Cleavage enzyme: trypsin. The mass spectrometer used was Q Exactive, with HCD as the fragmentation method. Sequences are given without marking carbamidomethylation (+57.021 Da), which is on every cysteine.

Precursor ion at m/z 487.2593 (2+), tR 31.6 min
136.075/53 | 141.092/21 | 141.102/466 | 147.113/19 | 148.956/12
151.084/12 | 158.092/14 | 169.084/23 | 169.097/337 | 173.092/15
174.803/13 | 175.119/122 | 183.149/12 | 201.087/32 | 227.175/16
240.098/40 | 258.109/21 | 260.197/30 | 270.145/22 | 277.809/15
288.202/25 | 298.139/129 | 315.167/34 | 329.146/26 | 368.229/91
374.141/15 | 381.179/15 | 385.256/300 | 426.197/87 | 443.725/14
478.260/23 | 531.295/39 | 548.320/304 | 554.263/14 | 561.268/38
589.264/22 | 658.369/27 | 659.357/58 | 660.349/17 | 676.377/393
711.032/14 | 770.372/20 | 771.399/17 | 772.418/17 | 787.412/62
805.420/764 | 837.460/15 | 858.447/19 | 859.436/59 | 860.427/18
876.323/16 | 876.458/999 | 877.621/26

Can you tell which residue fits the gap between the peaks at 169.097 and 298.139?
Observed difference: 129.042. Matching residue: glutamate (E). Residue mass: 129.043.

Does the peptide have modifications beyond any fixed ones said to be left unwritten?
No, none to report.

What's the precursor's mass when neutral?
Multiplying (m/z − 1.00728) by 2 gives a neutral mass of 972.504 Da.

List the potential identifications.
  PAEQYPLR: almost certain

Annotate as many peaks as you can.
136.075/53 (immonium Y) | 141.092/21 (?) | 141.102/466 (a2) | 147.113/19 (?) | 148.956/12 (?)
151.084/12 (b2-H2O) | 158.092/14 (y1-NH3) | 169.084/23 (?) | 169.097/337 (b2) | 173.092/15 (internal AE-CO)
174.803/13 (?) | 175.119/122 (y1) | 183.149/12 (?) | 201.087/32 (internal AE) | 227.175/16 (?)
240.098/40 (internal EQ-H2O) | 258.109/21 (internal EQ) | 260.197/30 (?) | 270.145/22 (a3) | 277.809/15 (?)
288.202/25 (y2) | 298.139/129 (b3) | 315.167/34 (?) | 329.146/26 (internal AEQ) | 368.229/91 (y3-NH3)
374.141/15 (?) | 381.179/15 (?) | 385.256/300 (y3) | 426.197/87 (b4) | 443.725/14 (?)
478.260/23 (?) | 531.295/39 (y4-NH3) | 548.320/304 (y4) | 554.263/14 (?) | 561.268/38 (a5)
589.264/22 (b5) | 658.369/27 (?) | 659.357/58 (y5-NH3) | 660.349/17 (?) | 676.377/393 (y5)
711.032/14 (?) | 770.372/20 (?) | 771.399/17 (?) | 772.418/17 (?) | 787.412/62 (y6-H2O)
805.420/764 (y6) | 837.460/15 (?) | 858.447/19 (y7-H2O) | 859.436/59 (y7-NH3) | 860.427/18 (?)
876.323/16 (?) | 876.458/999 (y7) | 877.621/26 (?)

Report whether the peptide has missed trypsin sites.
Zero.

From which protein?
Insulin-like growth factor-binding protein 3 (Igfbp3, P47878), residues 100 to 107.

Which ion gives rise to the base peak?
m/z: 876.458 | Ion: y7 | Description: the last 7 residues (AEQYPLR), charge 1+